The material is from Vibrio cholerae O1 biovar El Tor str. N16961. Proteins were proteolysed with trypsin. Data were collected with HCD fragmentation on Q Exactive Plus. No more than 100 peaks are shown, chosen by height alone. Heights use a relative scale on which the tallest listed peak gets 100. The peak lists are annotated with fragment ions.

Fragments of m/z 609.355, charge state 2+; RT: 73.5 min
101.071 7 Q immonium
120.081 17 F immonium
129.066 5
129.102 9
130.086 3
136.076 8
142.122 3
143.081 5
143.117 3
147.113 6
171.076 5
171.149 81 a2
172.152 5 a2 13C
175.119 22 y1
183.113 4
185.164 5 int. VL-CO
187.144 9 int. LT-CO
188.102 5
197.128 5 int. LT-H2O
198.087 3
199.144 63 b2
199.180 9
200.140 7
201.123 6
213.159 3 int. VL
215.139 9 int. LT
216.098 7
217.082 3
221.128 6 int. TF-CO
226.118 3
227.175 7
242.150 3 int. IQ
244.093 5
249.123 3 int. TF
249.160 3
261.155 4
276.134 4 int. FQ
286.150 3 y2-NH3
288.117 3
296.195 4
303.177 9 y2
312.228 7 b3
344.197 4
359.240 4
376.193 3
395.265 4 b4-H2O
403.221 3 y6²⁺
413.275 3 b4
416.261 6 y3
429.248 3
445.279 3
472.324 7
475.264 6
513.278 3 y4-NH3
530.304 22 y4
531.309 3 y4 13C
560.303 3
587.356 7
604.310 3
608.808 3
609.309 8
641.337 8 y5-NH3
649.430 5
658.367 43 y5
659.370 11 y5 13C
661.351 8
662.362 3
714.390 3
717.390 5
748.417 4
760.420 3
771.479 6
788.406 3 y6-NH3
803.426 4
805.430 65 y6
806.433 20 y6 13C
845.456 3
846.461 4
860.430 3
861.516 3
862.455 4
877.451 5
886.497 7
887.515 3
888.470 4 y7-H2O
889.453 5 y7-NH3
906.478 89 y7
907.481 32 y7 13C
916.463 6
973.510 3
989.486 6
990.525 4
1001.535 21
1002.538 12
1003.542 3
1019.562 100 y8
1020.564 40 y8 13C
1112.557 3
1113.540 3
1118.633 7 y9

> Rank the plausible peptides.
VVLTFQNIQR
Probability: 0.99

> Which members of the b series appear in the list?
b2, b3 and b4.